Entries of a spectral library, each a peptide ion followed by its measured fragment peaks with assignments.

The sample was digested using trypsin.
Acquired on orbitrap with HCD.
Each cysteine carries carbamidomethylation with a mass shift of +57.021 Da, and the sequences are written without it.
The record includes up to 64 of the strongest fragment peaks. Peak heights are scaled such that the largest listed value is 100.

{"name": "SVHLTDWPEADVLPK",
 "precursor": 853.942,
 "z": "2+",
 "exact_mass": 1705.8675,
 "mz": [120.081,122.072,129.102,130.086,133.061,136.076,147.112,159.092,159.113,169.098,173.057,175.072,175.119,190.083,215.139,223.155,226.155,226.448,244.165,251.151,283.140,306.155,324.166,357.250,409.261,413.166,437.250,456.321,467.227,533.252,538.295,614.332,625.317,626.297,635.309,642.378,653.322,723.364,753.383,753.871,760.888,811.413,813.351,821.406,839.399,844.937,868.476,960.425,969.419,1027.469,1028.451,1054.554,1065.468,1111.490,1153.514,1169.577,1251.556,1270.626,1277.618,1350.628,1351.659,1383.726,1384.704,1463.710],
 "ab": [10,6,26,6,13,15,21,5,14,9,6,7,11,5,7,9,15,12,100,17,7,21,91,16,6,13,31,13,10,8,11,6,13,6,8,7,33,6,11,11,32,7,7,10,37,6,27,6,8,12,6,25,8,6,7,17,16,51,13,17,9,27,17,17],
 "label": ["","","y1-H2O","y1-NH3","","","y1","imm W","a2","b2-H2O","","","","","int LT","int HL-CO","y2-H2O","","y2","int HL","","b3-H2O","b3","y3","","int PEAD","b4","y4","int HLTD","b9++","b5","","int PEADVL","","b6-H2O","y6","b6","b13-H2O++","","","y13++","a7","","","b7","precursor-H2O++","y8","","","","","y9","","","","y10","b11","y11","","b12","","y12","","b13"]}
Match confidence: 99%

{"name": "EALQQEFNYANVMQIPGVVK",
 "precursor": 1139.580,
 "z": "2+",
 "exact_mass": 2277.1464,
 "mz": [120.081,129.102,130.065,130.086,133.061,136.076,147.113,148.754,155.082,159.092,159.112,169.134,173.129,175.071,185.165,187.108,197.128,201.087,214.081,226.155,226.460,242.149,246.182,254.150,257.123,261.699,296.160,313.189,339.826,341.143,346.217,368.436,370.215,389.180,419.223,424.485,442.226,499.323,571.266,612.409,661.980,681.322,751.365,871.509,1018.451,1084.614,1089.460,1106.487,1112.513,1123.504,1155.652,1194.545,1247.066,1296.599,1318.698,1390.638,1432.737,1538.700,1579.823,1648.711,1708.857,1836.934],
 "ab": [6,12,11,7,11,14,13,4,8,20,5,11,8,5,14,6,7,8,4,5,27,10,6,7,5,4,6,6,5,5,5,5,4,10,6,4,6,100,5,11,4,9,5,13,5,14,7,5,5,7,17,7,6,6,13,7,14,6,17,8,9,9],
 "label": ["imm F","y1-H2O","","y1-NH3","","imm Y","y1","","int PG","","","","","","","","","b2","","","","int LQ","y2","int PGV","int QQ","","b3-H2O","int ALQ","","","","","","","","","b4","y5","","y6","","b6-H2O","","y8","","y10","","b9-NH3","","b9","y11","b10","","","y12","b12-NH3","y13","b13","y14","b14-H2O","y15","y16"]}
Match confidence: 99%

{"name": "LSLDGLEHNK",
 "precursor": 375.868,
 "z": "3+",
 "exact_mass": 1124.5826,
 "mz": [129.102,130.087,141.560,147.113,173.128,198.035,201.123,205.990,209.091,226.442,226.471,229.120,273.040,288.007,290.007,302.738,325.863,358.069,359.066,360.066,397.215,398.215,436.231,456.319,465.244,521.323,542.885,697.358,812.384],
 "ab": [28,21,11,32,100,16,87,14,20,25,25,17,16,25,27,12,16,37,15,88,12,20,13,18,16,15,16,28,53],
 "label": ["y1-H2O","y1-NH3","","y1","a2","","b2","","","","","int LD","","","","","","","","","","y3","","","","","","y6","y7"]}
Match confidence: 98%

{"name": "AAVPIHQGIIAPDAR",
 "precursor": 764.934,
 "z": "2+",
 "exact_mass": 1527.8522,
 "mz": [129.102,133.061,136.076,141.103,143.082,147.077,147.113,155.081,159.113,175.119,185.165,190.082,197.129,201.124,213.089,213.160,226.467,229.118,235.117,246.156,249.160,266.128,270.108,277.154,283.142,284.123,301.188,314.135,339.201,341.146,359.153,365.230,416.179,458.241,476.264,529.274,539.293,589.351,600.825,635.862,642.352,644.360,646.373,662.799,671.802,686.343,693.892,712.308,715.772,717.402,759.442,812.459,852.350,887.508,923.482,940.520,1042.567,1053.458,1077.568,1190.655,1251.549,1287.711,1342.585,1343.608],
 "ab": [24,11,17,10,12,7,15,8,20,9,24,8,9,18,8,11,14,11,11,68,13,9,14,8,8,10,9,16,7,12,11,7,10,12,10,15,63,8,8,10,16,100,7,41,91,10,14,8,21,12,7,51,7,10,8,35,12,7,29,11,12,44,12,7],
 "label": ["","","","","b2","","","","","y1","","","int VP","","","","","","","y2","","","","","","int APD","","","b4","","","","","y4","int PIHQ","y5","y10++","b6","","","y6","y12++","","","","","y13++","","","b7","","y8","","b9","y9-NH3","y9","","","y10","y11","","y12","",""]}
Match confidence: 99%